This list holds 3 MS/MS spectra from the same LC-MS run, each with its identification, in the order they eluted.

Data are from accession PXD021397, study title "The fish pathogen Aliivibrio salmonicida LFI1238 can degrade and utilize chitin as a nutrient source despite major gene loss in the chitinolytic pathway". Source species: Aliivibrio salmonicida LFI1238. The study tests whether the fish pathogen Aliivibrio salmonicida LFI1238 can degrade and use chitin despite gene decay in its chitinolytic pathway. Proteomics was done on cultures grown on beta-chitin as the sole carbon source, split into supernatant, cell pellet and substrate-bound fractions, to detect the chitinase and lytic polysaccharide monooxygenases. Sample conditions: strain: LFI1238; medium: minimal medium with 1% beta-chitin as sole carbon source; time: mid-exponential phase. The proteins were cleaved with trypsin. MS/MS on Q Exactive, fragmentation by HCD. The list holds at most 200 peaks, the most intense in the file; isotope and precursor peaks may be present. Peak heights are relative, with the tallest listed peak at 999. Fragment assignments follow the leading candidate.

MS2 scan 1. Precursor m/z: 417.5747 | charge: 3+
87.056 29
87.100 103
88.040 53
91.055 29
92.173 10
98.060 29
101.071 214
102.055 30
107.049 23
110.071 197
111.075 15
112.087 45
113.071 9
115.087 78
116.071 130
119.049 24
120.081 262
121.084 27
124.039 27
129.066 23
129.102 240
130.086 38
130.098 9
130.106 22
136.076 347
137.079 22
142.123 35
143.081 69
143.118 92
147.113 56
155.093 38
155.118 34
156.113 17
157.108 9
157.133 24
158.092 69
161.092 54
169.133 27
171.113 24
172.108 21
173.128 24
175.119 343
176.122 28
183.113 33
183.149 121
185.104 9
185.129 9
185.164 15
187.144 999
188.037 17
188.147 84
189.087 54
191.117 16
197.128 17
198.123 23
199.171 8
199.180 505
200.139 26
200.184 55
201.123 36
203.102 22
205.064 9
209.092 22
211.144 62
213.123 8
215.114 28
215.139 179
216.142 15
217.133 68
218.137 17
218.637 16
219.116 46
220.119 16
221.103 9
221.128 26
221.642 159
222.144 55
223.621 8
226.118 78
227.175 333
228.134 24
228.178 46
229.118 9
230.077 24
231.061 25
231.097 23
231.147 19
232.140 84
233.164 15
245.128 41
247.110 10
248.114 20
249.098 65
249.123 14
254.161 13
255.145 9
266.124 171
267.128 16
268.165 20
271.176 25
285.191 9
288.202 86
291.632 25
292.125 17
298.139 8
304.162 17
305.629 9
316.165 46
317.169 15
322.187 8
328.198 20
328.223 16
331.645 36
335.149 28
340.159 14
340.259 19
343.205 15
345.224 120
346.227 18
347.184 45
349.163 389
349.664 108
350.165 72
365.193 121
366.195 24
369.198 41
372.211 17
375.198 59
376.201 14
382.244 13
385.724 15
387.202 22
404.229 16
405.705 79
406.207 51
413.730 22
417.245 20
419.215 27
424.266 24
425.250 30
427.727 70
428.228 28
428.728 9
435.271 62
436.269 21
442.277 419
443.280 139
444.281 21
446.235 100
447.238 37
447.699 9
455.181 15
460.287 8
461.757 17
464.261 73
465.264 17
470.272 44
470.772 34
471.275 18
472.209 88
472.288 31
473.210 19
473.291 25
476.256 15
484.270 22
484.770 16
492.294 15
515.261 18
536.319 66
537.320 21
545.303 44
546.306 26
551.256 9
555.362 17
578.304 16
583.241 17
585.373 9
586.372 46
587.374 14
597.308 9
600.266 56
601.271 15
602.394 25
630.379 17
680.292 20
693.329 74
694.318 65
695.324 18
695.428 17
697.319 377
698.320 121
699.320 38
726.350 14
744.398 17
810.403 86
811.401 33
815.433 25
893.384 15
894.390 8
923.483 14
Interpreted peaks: immonium Q (101.07), immonium H (110.07), immonium H 13C (111.08), immonium R-17 (112.09), y1-18 (157.11), y1-17 (158.09), y1 (175.12), y1 13C (176.12), a2 (187.14), a2 13C (188.15), b2-18 (197.13), b2 (215.14), b2 13C (216.14), y4-17(2+) (292.13), b3 (328.22), y2 (335.15), LII internal (340.26), y5(2+) (349.16), y5(2+) 13C (349.66), y5(2+) 13C2 (350.17), y6(2+) (405.71), y6(2+) 13C (406.21), y3-17 (455.18), y3 (472.21), y3 13C (473.21), y4-17 (583.24), y4 (600.27), y4 13C (601.27), y5-17 (680.29), y5 (697.32), y5 13C (698.32), y5 13C2 (699.32), y6 (810.40), y6 13C (811.40), y7 (923.48)
Candidate: TLIILPQHC[Carbamidomethyl]R (99%)
Calculated mass: 1249.6965 Da; Mass error: +4.6 ppm; Explained intensity: 34%; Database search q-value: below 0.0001; Protein match: N-succinylarginine dihydrolase (astB, B6EQ59); Organism: Aliivibrio salmonicida; Residues whose order the peaks leave open: T1-L2

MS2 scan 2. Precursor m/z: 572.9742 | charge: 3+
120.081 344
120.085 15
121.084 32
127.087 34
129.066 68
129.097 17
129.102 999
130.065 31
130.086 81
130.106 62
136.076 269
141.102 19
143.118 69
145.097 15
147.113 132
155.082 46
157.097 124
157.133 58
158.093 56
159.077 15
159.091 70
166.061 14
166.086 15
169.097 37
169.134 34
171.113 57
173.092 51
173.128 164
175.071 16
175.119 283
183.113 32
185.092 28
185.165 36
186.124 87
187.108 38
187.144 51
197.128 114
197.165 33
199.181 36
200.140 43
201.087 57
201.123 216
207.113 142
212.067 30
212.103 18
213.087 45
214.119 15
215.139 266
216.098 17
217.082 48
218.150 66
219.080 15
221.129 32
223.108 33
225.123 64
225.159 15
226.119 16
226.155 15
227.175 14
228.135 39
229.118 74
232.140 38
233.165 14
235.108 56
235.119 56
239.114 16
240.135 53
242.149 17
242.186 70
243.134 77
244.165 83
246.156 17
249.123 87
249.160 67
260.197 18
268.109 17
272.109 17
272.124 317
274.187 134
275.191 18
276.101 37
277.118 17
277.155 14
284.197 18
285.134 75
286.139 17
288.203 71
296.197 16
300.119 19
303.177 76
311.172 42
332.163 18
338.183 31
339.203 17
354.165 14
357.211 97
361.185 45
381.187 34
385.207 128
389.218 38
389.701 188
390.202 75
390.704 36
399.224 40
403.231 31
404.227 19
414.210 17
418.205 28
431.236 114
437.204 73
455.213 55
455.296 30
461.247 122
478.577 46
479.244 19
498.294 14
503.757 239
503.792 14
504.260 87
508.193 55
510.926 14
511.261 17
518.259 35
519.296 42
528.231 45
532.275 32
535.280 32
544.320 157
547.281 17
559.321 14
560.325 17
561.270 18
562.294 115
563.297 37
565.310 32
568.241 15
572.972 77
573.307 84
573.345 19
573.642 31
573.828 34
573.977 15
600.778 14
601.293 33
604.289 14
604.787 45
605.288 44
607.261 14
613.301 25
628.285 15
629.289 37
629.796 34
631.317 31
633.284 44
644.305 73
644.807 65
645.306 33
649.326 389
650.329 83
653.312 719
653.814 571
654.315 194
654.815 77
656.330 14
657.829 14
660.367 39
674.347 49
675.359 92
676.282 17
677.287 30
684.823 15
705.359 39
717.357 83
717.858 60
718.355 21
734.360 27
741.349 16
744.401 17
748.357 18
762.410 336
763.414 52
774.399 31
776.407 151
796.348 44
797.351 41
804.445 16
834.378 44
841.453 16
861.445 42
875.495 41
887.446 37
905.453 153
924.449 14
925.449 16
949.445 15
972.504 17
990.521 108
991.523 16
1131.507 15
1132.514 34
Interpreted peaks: immonium F (120.08), immonium F 13C (121.08), a2 (143.12), y1-17 (158.09), b2 (171.11), y1 (175.12), b3 (284.20), PSD internal (300.12), y3 (361.19), y6-17(2+) (381.19), y6(2+) (389.70), y6(2+) 13C (390.20), y6(2+) 13C2 (390.70), y12(3+) (478.58), y8(2+) (503.76), y8(2+) 13C (504.26), PSDLD internal (528.23), y14(3+) (535.28), y9(2+) (561.27), precursor(3+) (572.97), precursor(3+) 13C (573.31), precursor(3+) 13C2 (573.64), precursor(3+) 13C3 (573.98), y10(2+) (604.79), y10(2+) 13C (605.29), y11-18(2+) (644.31), y11-18(2+) 13C (644.81), y11-18(2+) 13C2 (645.31), y11(2+) (653.31), y11(2+) 13C (653.81), y11(2+) 13C2 (654.32), y11(2+) 13C3 (654.82), y12(2+) (717.36), y12(2+) 13C (717.86), y12(2+) 13C2 (718.36)
Candidate: LGLKPSDLDNFRGER (99%)
Calculated mass: 1715.8955 Da; Mass error: +3.1 ppm; Explained intensity: 29%; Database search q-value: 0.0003; Protein match: DNA topoisomerase 4 subunit A (parC, B6ELZ0); Organism: Aliivibrio salmonicida; Residues whose order the peaks leave open: L8-D9, N10-R12, G13-E14
Likely also present: GVDILSTGGTAR, 2+, precursor 573.81. Ions: b2 (157.10), y2 (246.16), b3 (272.12), b4 (385.21), y4 (404.23), y5 (461.25), b5 (498.29), y6 (562.29), y7 (649.33), y8 (762.41), y9 (875.50), b11 (972.50), y10 (990.52)

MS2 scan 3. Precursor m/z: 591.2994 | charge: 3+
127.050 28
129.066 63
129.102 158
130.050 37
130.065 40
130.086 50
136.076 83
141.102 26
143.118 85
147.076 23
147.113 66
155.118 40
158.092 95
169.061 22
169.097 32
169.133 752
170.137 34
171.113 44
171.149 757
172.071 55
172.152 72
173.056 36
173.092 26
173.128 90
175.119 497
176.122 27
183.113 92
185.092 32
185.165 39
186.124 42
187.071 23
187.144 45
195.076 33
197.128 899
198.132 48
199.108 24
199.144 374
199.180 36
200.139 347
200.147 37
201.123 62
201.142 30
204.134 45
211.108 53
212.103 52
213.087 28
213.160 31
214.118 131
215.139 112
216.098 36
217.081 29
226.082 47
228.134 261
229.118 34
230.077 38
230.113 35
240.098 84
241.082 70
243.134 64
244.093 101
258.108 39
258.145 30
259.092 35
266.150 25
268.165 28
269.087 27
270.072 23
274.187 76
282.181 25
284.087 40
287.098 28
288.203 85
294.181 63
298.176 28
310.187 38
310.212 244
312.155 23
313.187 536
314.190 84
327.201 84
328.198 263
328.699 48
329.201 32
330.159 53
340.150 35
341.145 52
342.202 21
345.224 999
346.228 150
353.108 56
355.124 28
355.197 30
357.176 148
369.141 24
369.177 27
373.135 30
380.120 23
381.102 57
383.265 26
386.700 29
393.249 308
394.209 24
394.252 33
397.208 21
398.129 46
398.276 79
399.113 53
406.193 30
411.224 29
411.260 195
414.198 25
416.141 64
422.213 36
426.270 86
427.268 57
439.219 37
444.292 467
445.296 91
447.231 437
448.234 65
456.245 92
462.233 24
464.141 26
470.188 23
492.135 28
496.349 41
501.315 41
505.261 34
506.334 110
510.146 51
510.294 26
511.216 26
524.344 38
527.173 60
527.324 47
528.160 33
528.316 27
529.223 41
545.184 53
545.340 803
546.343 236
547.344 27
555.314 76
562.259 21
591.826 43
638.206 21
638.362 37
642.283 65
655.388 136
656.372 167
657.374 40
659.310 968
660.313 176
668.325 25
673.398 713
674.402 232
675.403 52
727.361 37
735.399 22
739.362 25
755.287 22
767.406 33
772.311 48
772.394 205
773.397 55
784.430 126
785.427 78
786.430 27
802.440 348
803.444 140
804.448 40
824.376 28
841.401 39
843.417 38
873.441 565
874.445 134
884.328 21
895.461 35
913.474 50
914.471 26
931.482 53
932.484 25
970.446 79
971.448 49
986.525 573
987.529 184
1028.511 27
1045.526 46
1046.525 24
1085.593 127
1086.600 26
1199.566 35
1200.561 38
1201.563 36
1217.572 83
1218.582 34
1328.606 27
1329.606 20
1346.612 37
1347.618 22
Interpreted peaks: GI-28 internal (143.12), y1-17 (158.09), EG-18 internal (169.06), GI internal (171.11), a2 (171.15), a2 13C (172.15), GD internal (173.06), TV-28 internal (173.13), y1 (175.12), y1 13C (176.12), TV-18 internal (183.11), VN-28 internal (186.12), EG internal (187.07), b2 (199.14), NL-28 internal (200.14), b2 13C (200.15), TV internal (201.12), NL-28 internal 13C (201.14), QT-18 internal (212.10), VN internal (214.12), LE-28 internal (215.14), NE-28 internal (216.10), NE-18 internal (226.08), NL internal (228.13), DN internal (230.08), QT internal (230.11), EQ-18 internal (240.10), EE-18 internal (241.08), LE internal (243.13), NE internal (244.09), EQ internal (258.11), TVG internal (258.15), EE internal (259.09), GDN internal (287.10), y2 (288.20), b3 (313.19), b3 13C (314.19), VNL internal (327.20), y3-17 (328.20), y3-17 13C (329.20), y3 (345.22), y3 13C (346.23), NEE-18 internal (355.12), NLE internal (357.18), NEE internal (373.14), a4 (398.28), NLEG internal (414.20), EGDN internal (416.14), b4 (426.27), y4-17 (427.27), y4 (444.29), y4 13C (445.30), VNLE internal (456.25), y5-18 (527.32), y5-17 (528.32), y5 (545.34), y5 13C (546.34), y5 13C2 (547.34), b5 (555.31), y6-18 (655.39), y6-17 (656.37), y6-17 13C (657.37), y6 (673.40), y6 13C (674.40), y6 13C2 (675.40), b7 (727.36), y7-18 (784.43), y7-18 13C (785.43), y7-18 13C2 (786.43), y7 (802.44), y7 13C (803.44), y7 13C2 (804.45), b8-17 (824.38), b8 (841.40), y8-18 (913.47), y8-18 13C (914.47), y8 (931.48), y8 13C (932.48), b9 (970.45), b9 13C (971.45), y9 (1045.53), y9 13C (1046.53), y11-18 (1199.57), y11-18 13C (1200.56), y11-18 13C2 (1201.56), y11 (1217.57), y11 13C (1218.58), b12 (1328.61), b12 13C (1329.61), y12 (1346.61), y12 13C (1347.62)
Candidate: VVNLEGDNEEQTVGIR (99%)
Calculated mass: 1770.8748 Da; Mass error: +0.9 ppm; Explained intensity: 55%; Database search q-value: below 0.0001; Protein match: Chaperonin GroEL (groL1, B6ENX0); Organism: Aliivibrio salmonicida; Residues whose order the peaks leave open: G6-D7